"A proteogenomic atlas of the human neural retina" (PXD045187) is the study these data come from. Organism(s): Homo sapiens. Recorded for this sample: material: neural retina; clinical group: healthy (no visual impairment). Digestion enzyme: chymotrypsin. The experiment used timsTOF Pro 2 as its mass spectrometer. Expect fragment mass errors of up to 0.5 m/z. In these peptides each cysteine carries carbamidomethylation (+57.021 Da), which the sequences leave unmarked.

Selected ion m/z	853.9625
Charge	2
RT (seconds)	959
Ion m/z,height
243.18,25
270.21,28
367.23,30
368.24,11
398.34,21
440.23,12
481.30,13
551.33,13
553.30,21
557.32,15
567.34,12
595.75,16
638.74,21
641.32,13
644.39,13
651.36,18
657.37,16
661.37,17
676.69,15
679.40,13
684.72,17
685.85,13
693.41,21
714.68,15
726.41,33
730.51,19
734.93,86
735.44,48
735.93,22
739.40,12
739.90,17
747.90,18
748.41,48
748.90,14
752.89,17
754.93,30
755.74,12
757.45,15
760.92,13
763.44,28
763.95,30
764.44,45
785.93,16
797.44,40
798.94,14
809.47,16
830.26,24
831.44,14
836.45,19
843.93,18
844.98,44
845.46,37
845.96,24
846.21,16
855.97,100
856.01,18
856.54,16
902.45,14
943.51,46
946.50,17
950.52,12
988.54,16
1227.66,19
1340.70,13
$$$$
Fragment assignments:
y(3): 367.23
y(4): 481.30
y(6): 651.36
y(7): 764.44
y(8)^2: 440.23
y(9): 950.52
y(14)^2: 747.90
y(15)^2: 797.44
b(3): 270.21
b(4): 398.34
b(7): 757.45
b(9): 943.51
b(13): 1340.70
b(14)^2: 734.93
b(7)-H2O: 739.40
parent-H2O^2: 844.98
Ranked matches:
1. IVGKKCAADLGLNKGY	99%
PTMs: only the fixed ones
Monoisotopic mass: 1705.9185 Da
Mass error: -4.7 ppm
Explained intensity: 31%
Bond coverage: 11 of 15
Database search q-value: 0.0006
From protein: Adenosine 5'-monophosphoramidase HINT1 (HINT1, P49773)
Residues: 79-94
Neutral mass: 1705.910 Da